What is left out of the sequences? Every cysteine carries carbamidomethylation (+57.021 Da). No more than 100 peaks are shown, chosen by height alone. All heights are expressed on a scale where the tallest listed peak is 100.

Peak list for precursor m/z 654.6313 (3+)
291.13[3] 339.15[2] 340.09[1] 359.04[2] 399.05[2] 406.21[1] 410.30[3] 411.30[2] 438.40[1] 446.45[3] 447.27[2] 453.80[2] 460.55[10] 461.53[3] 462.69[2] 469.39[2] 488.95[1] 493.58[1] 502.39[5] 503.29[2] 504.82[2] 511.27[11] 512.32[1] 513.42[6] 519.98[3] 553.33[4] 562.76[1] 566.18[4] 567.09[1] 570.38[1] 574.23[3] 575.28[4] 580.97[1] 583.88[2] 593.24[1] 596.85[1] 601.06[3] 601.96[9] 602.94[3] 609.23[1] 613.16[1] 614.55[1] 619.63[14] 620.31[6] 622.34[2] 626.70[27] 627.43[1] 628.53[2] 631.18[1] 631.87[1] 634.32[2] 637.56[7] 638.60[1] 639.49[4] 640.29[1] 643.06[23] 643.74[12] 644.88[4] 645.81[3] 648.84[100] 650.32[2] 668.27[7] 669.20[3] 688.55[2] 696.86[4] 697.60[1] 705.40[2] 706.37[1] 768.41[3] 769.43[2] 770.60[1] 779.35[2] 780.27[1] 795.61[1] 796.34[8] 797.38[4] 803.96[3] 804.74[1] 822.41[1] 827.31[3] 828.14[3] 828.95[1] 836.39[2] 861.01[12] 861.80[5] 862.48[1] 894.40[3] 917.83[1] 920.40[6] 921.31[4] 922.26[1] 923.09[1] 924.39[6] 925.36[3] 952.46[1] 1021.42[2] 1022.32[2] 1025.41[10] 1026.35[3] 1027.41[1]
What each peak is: 291.13 -> y3 +SGK, 553.33 -> y5 +FD, 668.27 -> y6 +D, 796.34 -> y7 +Q, 924.39 -> y8 +Q, 1025.41 -> y9 +T, 619.63 -> y11²⁺ +NV, 768.41 -> y13²⁺ +CH, 803.96 -> y14²⁺ +A, 861.01 -> y15²⁺ +N, 460.55 -> b8-H2O²⁺ or b8-NH3²⁺, 648.84 -> precursor-H2O³⁺, 669.20 -> y6 13C, 797.38 -> y7 13C, 925.36 -> y8 13C, 1026.35 -> y9 13C
Best match: QLNACHNVTQQDFDSGK (high, 99%)
Chemical formula: C80H124N26O30S
Monoisotopic mass: 1960.8697 Da
Precursor error: +1.2 ppm
Intensity explained: 43%
Bonds covered: 10 of 16
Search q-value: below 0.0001
Observed mass: 1960.872 Da
Order not fixed by the main ion series: Q1-L2, C5-H6, N7-V8, F13-D14, S15-K17

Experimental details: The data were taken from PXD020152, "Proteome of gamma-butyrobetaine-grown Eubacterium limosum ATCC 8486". organism=Eubacterium limosum. The sample: strain: ATCC 8486; genome: CP019962.1; material: cells; treatment: gamma-butyrobetaine as growth substrate; dose: 50 mM; medium: defined anaerobic low salt medium. The protein sample was treated with trypsin for digestion. Mass spectrometer used: Orbitrap Fusion. Low-resolution MS/MS; allow 0.5 m/z on fragment masses.